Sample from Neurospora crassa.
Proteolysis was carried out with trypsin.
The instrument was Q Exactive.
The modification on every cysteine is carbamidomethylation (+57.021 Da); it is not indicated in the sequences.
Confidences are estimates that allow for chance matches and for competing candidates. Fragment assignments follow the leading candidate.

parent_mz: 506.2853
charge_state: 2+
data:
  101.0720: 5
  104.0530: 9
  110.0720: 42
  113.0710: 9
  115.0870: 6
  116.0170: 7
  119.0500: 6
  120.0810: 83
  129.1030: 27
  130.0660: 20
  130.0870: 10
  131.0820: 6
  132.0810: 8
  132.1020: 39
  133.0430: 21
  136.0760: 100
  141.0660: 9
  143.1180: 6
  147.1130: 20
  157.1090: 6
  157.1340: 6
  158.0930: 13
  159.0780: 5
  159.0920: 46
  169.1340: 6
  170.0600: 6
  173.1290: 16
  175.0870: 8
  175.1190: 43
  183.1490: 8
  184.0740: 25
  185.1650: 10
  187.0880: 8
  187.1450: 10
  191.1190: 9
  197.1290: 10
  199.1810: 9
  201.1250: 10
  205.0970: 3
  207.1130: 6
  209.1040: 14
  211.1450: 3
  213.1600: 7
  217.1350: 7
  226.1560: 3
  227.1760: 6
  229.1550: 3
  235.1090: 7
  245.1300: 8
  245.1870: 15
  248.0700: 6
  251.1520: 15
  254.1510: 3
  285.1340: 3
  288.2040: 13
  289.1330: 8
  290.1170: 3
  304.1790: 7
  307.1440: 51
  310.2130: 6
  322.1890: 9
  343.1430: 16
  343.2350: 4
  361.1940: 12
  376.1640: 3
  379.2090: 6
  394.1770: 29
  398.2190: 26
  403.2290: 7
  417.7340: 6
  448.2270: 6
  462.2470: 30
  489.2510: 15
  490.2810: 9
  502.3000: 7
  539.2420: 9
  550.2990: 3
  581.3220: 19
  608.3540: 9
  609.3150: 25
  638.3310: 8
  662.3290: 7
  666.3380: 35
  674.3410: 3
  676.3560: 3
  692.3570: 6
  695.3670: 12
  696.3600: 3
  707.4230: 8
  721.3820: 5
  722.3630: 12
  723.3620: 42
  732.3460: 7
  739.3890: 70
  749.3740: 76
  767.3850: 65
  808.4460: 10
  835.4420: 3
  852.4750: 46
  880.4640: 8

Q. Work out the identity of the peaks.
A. 132.1020 [y(1) +L]; 245.1870 [y(2) +I]; 462.2470 [b(4)]; 609.3150 [b(5) +F]; 666.3380 [b(6) +G]; 767.3850 [b(7) +T]; 880.4640 [b(8) +I]; 227.1760 [y(2)-H2O]; 749.3740 [b(7)-H2O]; 581.3220 [a(5)]; 739.3890 [a(7)]; 852.4750 [a(8)]; 120.0810 [imm(F)]

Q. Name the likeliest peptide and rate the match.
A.
- RTFGFGTIL - 0.99

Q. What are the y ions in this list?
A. y1 and y2.

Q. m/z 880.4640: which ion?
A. For m/z 880.4640, the assignment is b(8): the first 8 residues (RTFGFGTI), charge 1+.

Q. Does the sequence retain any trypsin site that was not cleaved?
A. The peptide has 1, after R1.

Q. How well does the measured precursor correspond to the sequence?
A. The expected m/z is 506.2847, making the error +1.1 ppm.